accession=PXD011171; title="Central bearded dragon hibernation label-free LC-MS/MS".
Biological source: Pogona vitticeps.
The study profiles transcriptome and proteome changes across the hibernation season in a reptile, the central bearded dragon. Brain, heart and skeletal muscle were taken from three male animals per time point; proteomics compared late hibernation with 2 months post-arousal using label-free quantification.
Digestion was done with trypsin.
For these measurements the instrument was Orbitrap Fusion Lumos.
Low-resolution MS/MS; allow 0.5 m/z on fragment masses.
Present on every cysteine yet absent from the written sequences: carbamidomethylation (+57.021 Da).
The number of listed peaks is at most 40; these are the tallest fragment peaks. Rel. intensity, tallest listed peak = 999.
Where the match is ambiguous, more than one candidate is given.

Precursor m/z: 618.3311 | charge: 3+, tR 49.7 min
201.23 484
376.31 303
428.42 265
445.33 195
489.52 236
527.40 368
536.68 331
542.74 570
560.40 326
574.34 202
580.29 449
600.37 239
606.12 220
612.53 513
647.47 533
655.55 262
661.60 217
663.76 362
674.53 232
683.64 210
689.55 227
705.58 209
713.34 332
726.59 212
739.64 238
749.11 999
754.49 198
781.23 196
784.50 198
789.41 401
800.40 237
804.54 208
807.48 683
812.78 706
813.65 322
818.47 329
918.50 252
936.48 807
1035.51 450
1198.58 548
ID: DLKAVKYVECSALTQK
Match confidence: 99%
PTMs: only the fixed ones; Chemical formula: C81H137N21O26S; Precursor error: -2.7 ppm; Explained intensity: 72%; Backbone bonds with an ion: 13 of 15; Taxon: Pogona vitticeps; Precursor neutral mass: 1851.971 Da
Peak assignments:
y3 376.31
y4 489.52
y5 560.40
y6 647.47
y7 807.48
y8 936.48
y9 1035.51
y10 1198.58
y11 2+ 663.76
y12 2+ 713.34
y13 2+ 749.11
y14 2+ 812.78
y14 3+ 542.74
y15 3+ 580.29
b4 428.42
b5 527.40
b6 655.55
b7 818.47
b13 2+ 739.64
y8-H2O 918.50
b14-H2O 2+ 781.23
a2 201.23
precursor-H2O 3+ 612.53